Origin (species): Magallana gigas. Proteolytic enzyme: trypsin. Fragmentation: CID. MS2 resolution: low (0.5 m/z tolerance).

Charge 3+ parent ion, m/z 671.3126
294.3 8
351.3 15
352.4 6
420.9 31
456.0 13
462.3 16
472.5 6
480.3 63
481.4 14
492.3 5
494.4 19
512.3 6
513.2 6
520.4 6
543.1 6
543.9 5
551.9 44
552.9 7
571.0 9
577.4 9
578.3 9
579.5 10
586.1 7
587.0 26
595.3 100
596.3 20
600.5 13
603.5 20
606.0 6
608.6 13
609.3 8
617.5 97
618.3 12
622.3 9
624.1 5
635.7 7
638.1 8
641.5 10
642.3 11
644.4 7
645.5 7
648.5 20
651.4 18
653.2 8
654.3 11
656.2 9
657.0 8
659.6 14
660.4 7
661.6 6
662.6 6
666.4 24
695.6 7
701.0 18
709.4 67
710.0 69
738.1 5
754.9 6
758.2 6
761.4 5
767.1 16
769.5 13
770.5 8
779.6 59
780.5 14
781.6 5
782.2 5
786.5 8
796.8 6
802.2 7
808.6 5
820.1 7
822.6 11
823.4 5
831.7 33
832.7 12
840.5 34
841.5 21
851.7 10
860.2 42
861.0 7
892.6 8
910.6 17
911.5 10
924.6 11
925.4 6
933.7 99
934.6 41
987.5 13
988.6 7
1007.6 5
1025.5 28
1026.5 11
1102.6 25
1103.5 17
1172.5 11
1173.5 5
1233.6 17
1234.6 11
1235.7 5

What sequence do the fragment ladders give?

With m/z 671.3126 and charge 3+, the precursor has a neutral mass of 2010.916 Da.

y-ion series, C-terminus onward, starting at 19.018 (water plus a proton):
y2 294.3: +275.3 = a gap that could be C(+57.02) + D, or F + K/Q, or K/Q + M(+15.99)
y3 351.3: +57.0 = G
y4 480.3: +129.0 = E
y5 595.3: +115.0 = D
y6 666.4: +71.1 = A
y7 779.6: +113.2 = L/I
y8 910.6: +131.0 = M
y9 1025.5: +114.9 = D
y10 1172.5: +147.0 = F
Mass difference, last y ion to MH+: 839.4 = residues not identified by this step

b ladder as read from the N-terminus, with a proton (1.007) as the base:
b(n) 512.3: +511.3 = residues not identified by this step
b(n) 641.5: +129.2 = E
b(n) 769.5: +128.0 = K/Q
b(n) 840.5: +71.0 = A
b(n) 987.5: +147.0 = F
b(n) 1102.6: +115.1 = D
b(n) 1233.6: +131.0 = M

Reading, N- to C-terminus: [gap 511.3]E(K/Q)AFDMLADEG[gap 275.3] (unresolved stretches are given as masses). Each L may be isoleucine.

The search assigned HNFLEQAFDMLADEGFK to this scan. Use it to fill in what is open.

511.3: HNFL, 511.254 by calculation
275.3: FK, 275.163 by calculation
Whole peptide: calculated 2010.915 Da, measured 2010.916.

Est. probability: 0.99
Explained peaks:
| m/z | ion |
|---|---|
| 294.3 | y2 |
| 351.3 | y3 |
| 420.9 | b7^2 |
| 456.0 | y8^2 |
| 462.3 | y4-H2O |
| 480.3 | y4 |
| 481.4 | y4 isotope |
| 494.4 | b8^2 |
| 512.3 | b4 |
| 551.9 | b9^2 |
| 577.4 | y5-H2O |
| 587.0 | y10^2 |
| 595.3 | y5 |
| 596.3 | y5 isotope |
| 608.6 | b10-H2O^2 |
| 617.5 | b10^2 |
| 622.3 | y11^2 |
| 641.5 | b5 |
| 666.4 | y6 |
| 709.4 | b12^2 |
| 761.4 | y7-H2O |
| 767.1 | b13^2 |
| 769.5 | b6 |
| 770.5 | b6 isotope |
| 779.6 | y7 |
| 780.5 | y7 isotope |
| 822.6 | b14-H2O^2 |
| 831.7 | b14^2 |
| 840.5 | b7 |
| 841.5 | b7 isotope |
| 860.2 | b15^2 |
| 910.6 | y8 |
| 911.5 | y8 isotope |
| 924.6 | b16-H2O^2 |
| 933.7 | b16^2 |
| 987.5 | b8 |
| 988.6 | b8 isotope |
| 1025.5 | y9 |
| 1026.5 | y9 isotope |
| 1102.6 | b9 |
| 1103.5 | b9 isotope |
| 1172.5 | y10 |
| 1173.5 | y10 isotope |
| 1233.6 | b10 |
| 1234.6 | b10 isotope |